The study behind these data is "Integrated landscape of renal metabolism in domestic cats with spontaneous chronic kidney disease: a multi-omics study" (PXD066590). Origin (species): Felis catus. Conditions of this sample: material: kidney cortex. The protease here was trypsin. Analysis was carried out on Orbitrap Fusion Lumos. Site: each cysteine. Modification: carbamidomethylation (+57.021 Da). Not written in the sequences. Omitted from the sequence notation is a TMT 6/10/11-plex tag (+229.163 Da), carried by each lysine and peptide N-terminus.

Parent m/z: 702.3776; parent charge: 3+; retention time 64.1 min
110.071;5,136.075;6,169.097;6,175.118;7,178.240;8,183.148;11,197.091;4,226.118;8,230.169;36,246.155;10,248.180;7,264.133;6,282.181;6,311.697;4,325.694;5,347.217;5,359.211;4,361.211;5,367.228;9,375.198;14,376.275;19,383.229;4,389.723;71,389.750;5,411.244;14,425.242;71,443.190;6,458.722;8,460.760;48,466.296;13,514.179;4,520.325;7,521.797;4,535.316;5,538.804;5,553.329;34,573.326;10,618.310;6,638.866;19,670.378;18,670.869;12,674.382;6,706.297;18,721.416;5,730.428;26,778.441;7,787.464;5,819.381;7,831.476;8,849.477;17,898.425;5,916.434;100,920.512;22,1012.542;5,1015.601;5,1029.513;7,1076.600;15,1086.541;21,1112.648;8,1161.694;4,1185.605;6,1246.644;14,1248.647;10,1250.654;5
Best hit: HVSPAGAAVGIPLSEDEAR [firm, 99%]
PTMs: only the fixed ones
Chemical formula: C88[13C]4H150N25[15N]O30
Calculated mass: 2104.1116 Da
Precursor error: -0.3 ppm
Intensity explained: 67%
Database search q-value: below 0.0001
Source protein: Bifunctional purine biosynthesis protein ATIC (ATIC, A0ABI7ZRX7)
Order not fixed by the main ion series: S14-D16
Matched peaks:
110.071;5 "immonium H",136.075;6 "unassigned",169.097;6 "internal PA",175.118;7 "y1",178.240;8 "unassigned",183.148;11 "unassigned",197.091;4 "unassigned",226.118;8 "internal PAG",230.169;36 "tag ion",246.155;10 "y2",248.180;7 "unassigned",264.133;6 "unassigned",282.181;6 "unassigned",311.697;4 "unassigned",325.694;5 "b4++",347.217;5 "unassigned",359.211;4 "unassigned",361.211;5 "b5++",367.228;9 "b1",375.198;14 "y3",376.275;19 "unassigned",383.229;4 "unassigned",389.723;71 "b6++",389.750;5 "unassigned",411.244;14 "unassigned",425.242;71 "b7++",443.190;6 "unassigned",458.722;8 "y8++",460.760;48 "b8++",466.296;13 "b2",514.179;4 "unassigned",520.325;7 "unassigned",521.797;4 "unassigned",535.316;5 "b3-H2O",538.804;5 "b10++",553.329;34 "b3",573.326;10 "unassigned",618.310;6 "unassigned",638.866;19 "unassigned",670.378;18 "unassigned",670.869;12 "unassigned",674.382;6 "unassigned",706.297;18 "y6",721.416;5 "b5",730.428;26 "unassigned",778.441;7 "b6",787.464;5 "unassigned",819.381;7 "y7",831.476;8 "unassigned",849.477;17 "b7",898.425;5 "y8-H2O",916.434;100 "y8",920.512;22 "b8",1012.542;5 "unassigned",1015.601;5 "unassigned",1029.513;7 "y9",1076.600;15 "b10",1086.541;21 "y10",1112.648;8 "unassigned",1161.694;4 "unassigned",1185.605;6 "y11",1246.644;14 "unassigned",1248.647;10 "unassigned",1250.654;5 "unassigned"